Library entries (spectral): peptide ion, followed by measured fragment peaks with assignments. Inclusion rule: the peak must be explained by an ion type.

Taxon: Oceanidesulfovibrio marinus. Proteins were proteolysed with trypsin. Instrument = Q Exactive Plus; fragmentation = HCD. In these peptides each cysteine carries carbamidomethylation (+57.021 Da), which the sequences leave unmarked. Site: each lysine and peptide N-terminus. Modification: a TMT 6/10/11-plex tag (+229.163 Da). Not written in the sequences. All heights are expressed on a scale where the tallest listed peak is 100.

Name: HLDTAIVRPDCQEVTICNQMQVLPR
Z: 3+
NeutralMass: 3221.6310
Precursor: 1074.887
x: [175.119, 230.170, 255.145, 272.171, 339.233, 367.229, 385.256, 480.313, 568.343, 595.340, 674.382, 754.404, 767.424, 880.509, 882.949, 932.484, 979.579, 983.010, 1039.553, 1068.876, 1118.654, 1145.557, 1314.656, 1359.691, 1372.171, 1428.714, 1458.753, 1875.884]
relInt: [10, 51, 14, 18, 11, 40, 11, 14, 23, 67, 100, 6, 6, 6, 12, 12, 6, 9, 11, 11, 6, 8, 47, 9, 15, 24, 9, 22]
assignment: ["y1", "tag ion", "y2-NH3", "y2", "a1", "b1", "y3", "b2", "b8^2", "b3", "b10^2", "b11^2", "b5", "b6", "b13^2", "b14^2", "b7", "b15^2", "b16^2", "parent-H2O^3", "b8-NH3", "y9", "y22^2", "y11", "y23^2", "y24^2", "y12", "y15"]
Confidence: 99%